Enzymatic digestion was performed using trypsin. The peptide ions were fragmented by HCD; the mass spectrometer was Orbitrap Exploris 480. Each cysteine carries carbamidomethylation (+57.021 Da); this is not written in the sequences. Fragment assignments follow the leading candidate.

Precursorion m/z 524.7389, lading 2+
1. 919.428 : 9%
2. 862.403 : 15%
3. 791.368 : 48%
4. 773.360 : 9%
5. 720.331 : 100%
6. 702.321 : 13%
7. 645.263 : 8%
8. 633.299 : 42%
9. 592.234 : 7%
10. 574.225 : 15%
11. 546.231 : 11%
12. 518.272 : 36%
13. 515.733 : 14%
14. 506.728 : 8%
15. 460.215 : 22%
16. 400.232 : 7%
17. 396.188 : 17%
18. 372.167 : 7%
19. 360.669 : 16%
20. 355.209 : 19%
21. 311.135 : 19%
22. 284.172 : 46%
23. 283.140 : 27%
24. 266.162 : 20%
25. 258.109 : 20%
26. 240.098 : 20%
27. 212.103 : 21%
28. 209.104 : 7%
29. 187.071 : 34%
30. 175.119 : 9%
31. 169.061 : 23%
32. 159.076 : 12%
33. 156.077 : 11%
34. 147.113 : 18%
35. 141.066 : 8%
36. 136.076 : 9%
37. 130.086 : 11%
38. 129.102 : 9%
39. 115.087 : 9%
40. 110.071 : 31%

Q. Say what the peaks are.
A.
* 110.071 = immonium H
* 129.102 = y1-H2O
* 130.086 = y1-NH3
* 136.076 = immonium Y
* 147.113 = y1
* 159.076 = a2
* 169.061 = b2-H2O
* 187.071 = b2
* 209.104 = internal AH
* 240.098 = b3-H2O
* 258.109 = b3
* 266.162 = y2-H2O
* 284.172 = y2
* 311.135 = b4-H2O
* 355.209 = y3
* 360.669 = y6^2
* 372.167 = internal YAH
* 396.188 = y7^2
* 460.215 = y9^2
* 515.733 = parent-H2O^2
* 518.272 = y4
* 633.299 = y5
* 702.321 = y6-H2O
* 720.331 = y6
* 773.360 = y7-H2O
* 791.368 = y7
* 862.403 = y8
* 919.428 = y9

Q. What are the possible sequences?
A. EGAASDYAHK - 0.99

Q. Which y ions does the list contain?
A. y1, y2, y3, y4, y5, y6, y7, y8 and y9.

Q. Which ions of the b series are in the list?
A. b2 and b3.

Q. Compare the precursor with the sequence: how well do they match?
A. Error in ppm: +1.1 (calculated m/z 524.7383).